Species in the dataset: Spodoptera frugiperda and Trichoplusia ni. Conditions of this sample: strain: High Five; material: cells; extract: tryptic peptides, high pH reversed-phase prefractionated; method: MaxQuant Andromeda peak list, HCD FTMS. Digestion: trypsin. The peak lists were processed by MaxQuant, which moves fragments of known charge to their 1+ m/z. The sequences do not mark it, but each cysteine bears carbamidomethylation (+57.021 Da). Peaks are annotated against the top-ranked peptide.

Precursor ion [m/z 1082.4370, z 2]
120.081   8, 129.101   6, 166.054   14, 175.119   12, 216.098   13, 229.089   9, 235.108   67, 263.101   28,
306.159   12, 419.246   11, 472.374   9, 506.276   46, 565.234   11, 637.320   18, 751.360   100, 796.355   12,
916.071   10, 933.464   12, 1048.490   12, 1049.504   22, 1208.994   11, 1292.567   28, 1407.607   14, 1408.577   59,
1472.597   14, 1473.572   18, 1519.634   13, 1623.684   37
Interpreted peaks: imm F (120.081), y1 (175.119), internal-TN (216.098), a2 (235.108), b2 (263.101), y2 (306.159), y3 (419.246), y4 (506.276), b5 (565.234), y5 (637.320), y6 (751.360), y8-CH4SO (933.464), y9-CH4SO (1048.490), y11-CH4SO (1292.567)
Proposed sequence: DFTNSQDDEDM(ox)VNMSLMR (90%)
Mods: oxidation on M11
Calculated monoisotopic mass: 2162.8555 Da
Matched intensity: 60%
Bonds covered: 8 of 17
Protein's organism: Trichoplusia ni
Measured neutral mass: 2162.859 Da
Order taken from the database: D1-F2, T3-S5, Q6-V12